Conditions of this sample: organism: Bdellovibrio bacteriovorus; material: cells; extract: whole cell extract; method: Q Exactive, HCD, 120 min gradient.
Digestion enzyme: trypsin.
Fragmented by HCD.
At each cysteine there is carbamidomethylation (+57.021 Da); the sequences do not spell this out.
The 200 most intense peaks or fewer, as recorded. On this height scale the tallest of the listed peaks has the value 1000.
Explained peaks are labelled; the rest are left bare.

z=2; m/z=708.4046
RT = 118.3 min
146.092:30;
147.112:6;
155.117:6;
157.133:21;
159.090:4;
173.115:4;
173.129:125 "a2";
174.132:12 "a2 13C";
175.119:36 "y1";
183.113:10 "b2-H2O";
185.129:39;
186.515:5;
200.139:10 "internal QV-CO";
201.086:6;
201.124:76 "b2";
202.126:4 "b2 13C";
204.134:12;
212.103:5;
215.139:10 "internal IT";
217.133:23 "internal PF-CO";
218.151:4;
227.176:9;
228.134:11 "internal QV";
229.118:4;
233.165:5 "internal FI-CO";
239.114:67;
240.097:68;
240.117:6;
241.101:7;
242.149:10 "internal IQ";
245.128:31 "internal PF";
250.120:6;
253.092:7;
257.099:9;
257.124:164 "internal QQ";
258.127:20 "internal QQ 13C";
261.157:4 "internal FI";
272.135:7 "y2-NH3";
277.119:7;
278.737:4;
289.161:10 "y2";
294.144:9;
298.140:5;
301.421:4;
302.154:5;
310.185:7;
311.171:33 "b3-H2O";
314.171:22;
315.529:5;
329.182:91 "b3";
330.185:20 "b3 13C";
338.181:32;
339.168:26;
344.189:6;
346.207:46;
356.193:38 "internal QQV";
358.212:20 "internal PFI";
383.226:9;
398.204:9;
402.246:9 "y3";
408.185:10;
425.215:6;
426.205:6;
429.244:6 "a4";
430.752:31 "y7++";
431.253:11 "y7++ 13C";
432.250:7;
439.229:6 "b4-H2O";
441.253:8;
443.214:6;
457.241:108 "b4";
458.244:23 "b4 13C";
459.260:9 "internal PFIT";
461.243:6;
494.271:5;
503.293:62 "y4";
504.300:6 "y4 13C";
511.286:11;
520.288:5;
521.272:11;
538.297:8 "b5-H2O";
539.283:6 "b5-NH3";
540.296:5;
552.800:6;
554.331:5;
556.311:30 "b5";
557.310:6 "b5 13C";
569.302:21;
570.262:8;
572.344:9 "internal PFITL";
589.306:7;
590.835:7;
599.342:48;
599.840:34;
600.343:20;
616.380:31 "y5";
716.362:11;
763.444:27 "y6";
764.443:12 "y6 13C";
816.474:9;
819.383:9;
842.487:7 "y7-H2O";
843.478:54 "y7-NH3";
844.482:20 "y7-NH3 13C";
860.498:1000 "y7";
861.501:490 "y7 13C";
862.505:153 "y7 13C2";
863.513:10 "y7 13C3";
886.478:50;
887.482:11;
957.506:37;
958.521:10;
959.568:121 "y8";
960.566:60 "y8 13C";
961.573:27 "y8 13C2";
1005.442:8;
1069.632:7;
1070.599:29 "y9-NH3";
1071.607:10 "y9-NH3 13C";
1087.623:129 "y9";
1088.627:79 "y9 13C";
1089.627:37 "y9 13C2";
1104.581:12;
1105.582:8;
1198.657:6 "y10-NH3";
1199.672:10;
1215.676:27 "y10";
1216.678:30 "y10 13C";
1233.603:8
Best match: SIQQVPFITLNR
Est. probability: 99%
Could also be: nothing close
Mods: none
Molecular formula: C64H106N18O18
Calculated monoisotopic mass: 1414.7932 Da
Intensity explained: 78%
Bond coverage: 10 of 11
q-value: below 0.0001
Protein match: Pyridoxal phosphate-dependent aminotransferase (B9G79_07925, A0A1Z3N7P2)
Protein positions: 2-13
Species: Bdellovibrio bacteriovorus
Likely also present: LAEFAGLFHDIGK (2+, m/z 709.38): 147.112 is y1, 185.129 is b2, 204.134 is y2, 314.171 is b3, 569.302 is y5, 886.478 is y8, 1104.581 is y10